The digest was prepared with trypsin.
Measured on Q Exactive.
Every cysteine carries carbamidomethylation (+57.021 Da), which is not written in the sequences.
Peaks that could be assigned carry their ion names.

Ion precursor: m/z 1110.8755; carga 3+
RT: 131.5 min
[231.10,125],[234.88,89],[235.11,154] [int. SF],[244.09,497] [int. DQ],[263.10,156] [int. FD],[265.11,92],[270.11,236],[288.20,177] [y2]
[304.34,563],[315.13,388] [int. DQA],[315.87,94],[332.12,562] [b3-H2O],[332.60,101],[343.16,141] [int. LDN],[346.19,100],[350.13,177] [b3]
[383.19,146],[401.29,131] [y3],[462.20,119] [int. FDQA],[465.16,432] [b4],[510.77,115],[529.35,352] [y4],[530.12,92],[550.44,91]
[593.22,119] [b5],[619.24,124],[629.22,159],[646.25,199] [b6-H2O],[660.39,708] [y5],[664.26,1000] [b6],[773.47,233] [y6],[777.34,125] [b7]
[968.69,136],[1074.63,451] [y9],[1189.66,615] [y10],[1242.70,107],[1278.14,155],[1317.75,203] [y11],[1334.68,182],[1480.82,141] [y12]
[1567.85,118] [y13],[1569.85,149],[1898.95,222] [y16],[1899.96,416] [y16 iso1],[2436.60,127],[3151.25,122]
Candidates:
* DSFDQAIAELDNLSEDSYKDSTLIMQLLR | 99%
Mass error: +2.2 ppm
Share of listed intensity explained: 72%
Cleavages seen: 16 of 28
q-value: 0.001
Neutral mass: 3329.605 Da